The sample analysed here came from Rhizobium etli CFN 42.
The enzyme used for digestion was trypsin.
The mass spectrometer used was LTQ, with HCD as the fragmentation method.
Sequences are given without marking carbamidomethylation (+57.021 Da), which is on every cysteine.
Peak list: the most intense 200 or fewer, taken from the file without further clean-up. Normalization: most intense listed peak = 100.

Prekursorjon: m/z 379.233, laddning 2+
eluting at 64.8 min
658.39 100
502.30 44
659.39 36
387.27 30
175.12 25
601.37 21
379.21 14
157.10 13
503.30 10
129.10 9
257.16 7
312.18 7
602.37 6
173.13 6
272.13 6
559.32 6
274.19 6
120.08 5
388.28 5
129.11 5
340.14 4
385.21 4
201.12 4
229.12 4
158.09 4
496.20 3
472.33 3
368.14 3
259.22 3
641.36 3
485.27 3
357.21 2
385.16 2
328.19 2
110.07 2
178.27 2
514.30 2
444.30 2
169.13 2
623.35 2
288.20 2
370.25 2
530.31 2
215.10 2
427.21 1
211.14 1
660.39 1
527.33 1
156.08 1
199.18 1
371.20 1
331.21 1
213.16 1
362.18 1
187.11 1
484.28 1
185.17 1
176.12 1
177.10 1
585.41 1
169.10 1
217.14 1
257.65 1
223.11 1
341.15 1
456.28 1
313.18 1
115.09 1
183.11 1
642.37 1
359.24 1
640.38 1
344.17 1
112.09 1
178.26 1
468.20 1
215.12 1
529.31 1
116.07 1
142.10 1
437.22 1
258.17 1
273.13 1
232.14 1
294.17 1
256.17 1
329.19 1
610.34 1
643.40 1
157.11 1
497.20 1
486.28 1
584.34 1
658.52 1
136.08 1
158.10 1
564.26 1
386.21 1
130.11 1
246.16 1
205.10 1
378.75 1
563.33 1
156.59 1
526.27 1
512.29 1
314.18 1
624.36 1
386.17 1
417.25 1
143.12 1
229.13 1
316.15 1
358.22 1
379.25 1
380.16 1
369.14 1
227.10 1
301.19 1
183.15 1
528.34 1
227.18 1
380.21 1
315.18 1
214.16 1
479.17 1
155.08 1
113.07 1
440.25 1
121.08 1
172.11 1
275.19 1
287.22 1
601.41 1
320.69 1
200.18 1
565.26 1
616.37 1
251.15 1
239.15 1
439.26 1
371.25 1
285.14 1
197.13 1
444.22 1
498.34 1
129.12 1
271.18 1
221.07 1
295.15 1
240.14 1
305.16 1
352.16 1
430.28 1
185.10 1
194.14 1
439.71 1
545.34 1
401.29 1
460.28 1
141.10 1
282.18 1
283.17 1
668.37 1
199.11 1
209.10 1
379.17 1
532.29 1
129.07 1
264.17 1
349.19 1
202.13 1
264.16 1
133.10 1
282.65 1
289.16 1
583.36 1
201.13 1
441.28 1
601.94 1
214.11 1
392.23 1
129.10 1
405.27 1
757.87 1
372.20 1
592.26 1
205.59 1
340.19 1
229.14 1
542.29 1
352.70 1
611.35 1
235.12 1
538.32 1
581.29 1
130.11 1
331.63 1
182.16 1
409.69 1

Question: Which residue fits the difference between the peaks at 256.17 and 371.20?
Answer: The distance between the peaks is 115.03, which fits the residue mass of aspartate (D), 115.03.

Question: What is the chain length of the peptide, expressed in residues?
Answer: Residues: 7.

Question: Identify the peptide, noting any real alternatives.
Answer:
#1 VGVDIVR 0.99

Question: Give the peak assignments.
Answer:
658.39 → y6
502.30 → y4
659.39 → y6 M+1
387.27 → y3
175.12 → y1
601.37 → y5
157.10 → b2
503.30 → y4 M+1
129.10 → a2
257.16 → y2-NH3
602.37 → y5 M+1
272.13 → internal GVD
274.19 → y2
388.28 → y3 M+1
385.21 → internal GVDI
229.12 → internal DI
158.09 → y1-NH3
641.36 → y6-NH3
485.27 → y4-NH3
328.19 → internal VDI
370.25 → y3-NH3
215.10 → internal VD
660.39 → y6 M+2
371.20 → b4
213.16 → internal IV
187.11 → internal VD-CO
484.28 → b5
185.17 → internal IV-CO
176.12 → y1 M+1
456.28 → a5
642.37 → y6-NH3 M+1
640.38 → y6-H2O
112.09 → immonium R-NH3
258.17 → y2-NH3 M+1
273.13 → internal GVD M+1
256.17 → b3
329.19 → internal VDI M+1
157.11 → y1-H2O
486.28 → y4-NH3 M+1
584.34 → y5-NH3
158.10 → b2 M+1
386.21 → internal GVDI M+1
130.11 → a2 M+1
301.19 → y5++
275.19 → y2 M+1
320.69 → y6-H2O++
371.25 → y3-NH3 M+1
129.12 → immonium R
372.20 → b4 M+1
Probable co-eluting peptide: SLDIVGR/2 at m/z 380.22, with b2 201.12, y2 232.14, b3 316.15, y3 331.21, y4 444.30, y5 559.32